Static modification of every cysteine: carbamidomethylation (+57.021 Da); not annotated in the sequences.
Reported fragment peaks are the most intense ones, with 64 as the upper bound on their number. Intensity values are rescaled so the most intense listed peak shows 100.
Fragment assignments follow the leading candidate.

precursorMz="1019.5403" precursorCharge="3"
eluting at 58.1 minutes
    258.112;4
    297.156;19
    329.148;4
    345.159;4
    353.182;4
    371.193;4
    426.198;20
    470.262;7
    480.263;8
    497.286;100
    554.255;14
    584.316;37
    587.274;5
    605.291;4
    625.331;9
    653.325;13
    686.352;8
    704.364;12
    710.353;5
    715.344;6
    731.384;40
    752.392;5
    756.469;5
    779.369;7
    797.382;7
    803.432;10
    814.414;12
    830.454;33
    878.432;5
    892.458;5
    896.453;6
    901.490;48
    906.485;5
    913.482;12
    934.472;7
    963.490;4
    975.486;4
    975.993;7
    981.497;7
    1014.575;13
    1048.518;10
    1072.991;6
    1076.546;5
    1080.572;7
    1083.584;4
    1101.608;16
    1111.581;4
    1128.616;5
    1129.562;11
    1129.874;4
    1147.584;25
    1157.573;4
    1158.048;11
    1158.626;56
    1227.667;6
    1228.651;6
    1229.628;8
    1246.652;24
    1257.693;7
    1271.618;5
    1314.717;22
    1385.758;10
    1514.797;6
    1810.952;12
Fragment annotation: 497.286 [y4], 584.316 [y5 +S], 731.384 [y6 +F], 830.454 [y7 +V], 901.490 [y8 +A], 1014.575 [y9 +L], 1101.608 [y10 +S], 1158.626 [y11 +G], 1257.693 [y12 +V], 1314.717 [y13 +G], 1385.758 [y14 +A], 1514.797 [y15 +E], 1810.952 [y18 +PAQ], 605.291 [b6], 704.364 [b7 +V], 803.432 [b8 +V], 934.472 [b9 +M], 1048.518 [b10 +N], 1147.584 [b11 +V], 1246.652 [b12 +V], 686.352 [b7-H2O], 1228.651 [b12-H2O], 1229.628 [b12-NH3], 297.156 [internal-PAQ], 329.148 [internal-AQE], 345.159 [internal-VMN], 371.193 [internal-PSSV], 426.198 [internal-PAQE], 470.262 [internal-PSSVV], 554.255 [internal-PAQEAG]
Ranking:
1. VAYPSSVVMNVVPAQEAGVGSLAVFSPPQR	0.90
Formula: C137H218N36O41S; Precursor error: +6.2 ppm; Bond coverage: 19 of 29; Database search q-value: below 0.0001; Residues the ladder does not order: V1-S6, P13-Q15, P27-R30

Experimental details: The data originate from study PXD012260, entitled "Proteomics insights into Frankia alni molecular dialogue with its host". The sample comes from Frankia alni ACN14a. Sample conditions: strain: ACN14a. Peptides were generated by digestion with trypsin. Acquisition instrument: Q Exactive.